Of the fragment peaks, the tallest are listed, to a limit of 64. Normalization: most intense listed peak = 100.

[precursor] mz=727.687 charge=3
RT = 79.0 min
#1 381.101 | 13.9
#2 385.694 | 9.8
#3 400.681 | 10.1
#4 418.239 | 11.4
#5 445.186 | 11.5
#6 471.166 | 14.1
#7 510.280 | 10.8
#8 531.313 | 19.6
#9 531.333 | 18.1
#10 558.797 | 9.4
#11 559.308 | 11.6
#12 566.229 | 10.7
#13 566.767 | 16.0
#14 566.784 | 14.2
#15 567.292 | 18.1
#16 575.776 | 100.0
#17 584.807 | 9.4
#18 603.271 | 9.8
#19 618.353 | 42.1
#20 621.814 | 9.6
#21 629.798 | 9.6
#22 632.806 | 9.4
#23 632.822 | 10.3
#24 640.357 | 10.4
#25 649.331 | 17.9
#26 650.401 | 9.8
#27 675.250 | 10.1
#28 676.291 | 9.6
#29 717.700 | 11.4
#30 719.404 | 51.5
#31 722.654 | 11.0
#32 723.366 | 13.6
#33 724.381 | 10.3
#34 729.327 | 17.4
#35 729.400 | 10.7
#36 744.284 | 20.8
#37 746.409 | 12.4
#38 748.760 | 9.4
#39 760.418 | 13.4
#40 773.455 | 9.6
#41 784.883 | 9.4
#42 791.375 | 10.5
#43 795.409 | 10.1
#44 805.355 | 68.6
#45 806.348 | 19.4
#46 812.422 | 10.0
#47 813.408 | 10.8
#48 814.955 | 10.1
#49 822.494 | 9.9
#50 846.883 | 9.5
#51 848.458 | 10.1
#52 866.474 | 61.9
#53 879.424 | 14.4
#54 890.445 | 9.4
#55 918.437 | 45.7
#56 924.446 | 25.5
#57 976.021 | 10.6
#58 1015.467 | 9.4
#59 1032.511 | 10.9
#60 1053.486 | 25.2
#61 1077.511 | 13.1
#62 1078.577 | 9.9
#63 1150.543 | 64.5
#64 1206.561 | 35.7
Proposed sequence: PVMEQYGLIPEEDIC[Carbamidomethyl]FIK
Chance of being right: 0.90
Formula: C99H153N21O30S2; Calculated mass: 2180.0534 Da; Intensity explained: 35%; Bonds covered: 7 of 17; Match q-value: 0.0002; Protein match: Deoxynucleoside triphosphate triphosphohydrolase SAMHD1 (SAMHD1, Q9Y3Z3); Species: Homo sapiens; Residues the ladder does not order: P1-G7, D13-I14, C15-K18
Assignments:
y_9-H2O^2	566.77
y_4	567.29
y_9^2	575.78
PEEDIC[Carbamidomethyl] internal	744.28
y_6	795.41
b_7	805.36
a_8	890.45
b_8	918.44
y_7	924.45
y_8	1053.49
y_9	1150.54

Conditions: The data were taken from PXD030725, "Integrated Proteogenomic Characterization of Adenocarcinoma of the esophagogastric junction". This sample is of Homo sapiens origin. The sample: material: esophagogastric junction tissue. Protease: trypsin. The measurements were made on autoflex.